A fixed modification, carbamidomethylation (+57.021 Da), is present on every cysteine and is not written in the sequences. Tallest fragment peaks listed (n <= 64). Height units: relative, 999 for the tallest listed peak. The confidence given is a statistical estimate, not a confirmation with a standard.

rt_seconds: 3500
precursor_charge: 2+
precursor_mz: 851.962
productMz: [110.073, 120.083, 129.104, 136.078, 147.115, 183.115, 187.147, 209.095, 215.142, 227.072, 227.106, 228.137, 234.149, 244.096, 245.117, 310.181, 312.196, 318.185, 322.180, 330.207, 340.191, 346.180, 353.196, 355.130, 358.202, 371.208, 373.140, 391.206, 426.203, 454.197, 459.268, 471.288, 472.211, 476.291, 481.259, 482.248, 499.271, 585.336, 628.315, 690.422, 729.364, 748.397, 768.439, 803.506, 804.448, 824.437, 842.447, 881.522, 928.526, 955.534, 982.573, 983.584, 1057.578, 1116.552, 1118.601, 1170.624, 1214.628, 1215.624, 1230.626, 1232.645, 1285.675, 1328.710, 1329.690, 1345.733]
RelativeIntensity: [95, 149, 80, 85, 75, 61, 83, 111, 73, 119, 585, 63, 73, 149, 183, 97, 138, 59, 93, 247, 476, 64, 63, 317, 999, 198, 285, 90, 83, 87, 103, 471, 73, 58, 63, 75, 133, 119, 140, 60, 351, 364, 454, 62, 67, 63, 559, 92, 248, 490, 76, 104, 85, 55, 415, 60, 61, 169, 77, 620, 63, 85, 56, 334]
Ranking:
- [Acetyl]-TTLLNYILTEQHSK, firm, 99%
Modified residues: acetylation on the N-terminus; Elemental formula: C76H123N19O25; Theoretical neutral mass: 1701.8938 Da; Explained intensity: 69%; Bond coverage: 12 of 13
Matched peaks:
* 110.073 = immonium H
* 129.104 = y1-H2O
* 136.078 = immonium Y
* 147.115 = y1
* 187.147 = int(TL-CO)
* 215.142 = int(TL)
* 227.106 = b2-H2O
* 228.137 = int(LN)
* 234.149 = y2
* 245.117 = b2
* 330.207 = a3
* 340.191 = b3-H2O
* 353.196 = y3-H2O
* 358.202 = b3
* 371.208 = y3
* 391.206 = int(LNY)
* 471.288 = b4
* 481.259 = y4-H2O
* 482.248 = y4-NH3
* 499.271 = y4
* 585.336 = b5
* 628.315 = y5
* 729.364 = y6
* 748.397 = b6
* 824.437 = y7-H2O
* 842.447 = y7
* 955.534 = y8
* 1118.601 = y9
* 1214.628 = y10-H2O
* 1215.624 = y10-NH3
* 1232.645 = y10
* 1328.710 = y11-NH3
* 1345.733 = y11

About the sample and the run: The sample was sourced from Homo sapiens. Digestion was done with trypsin. These are HCD spectra.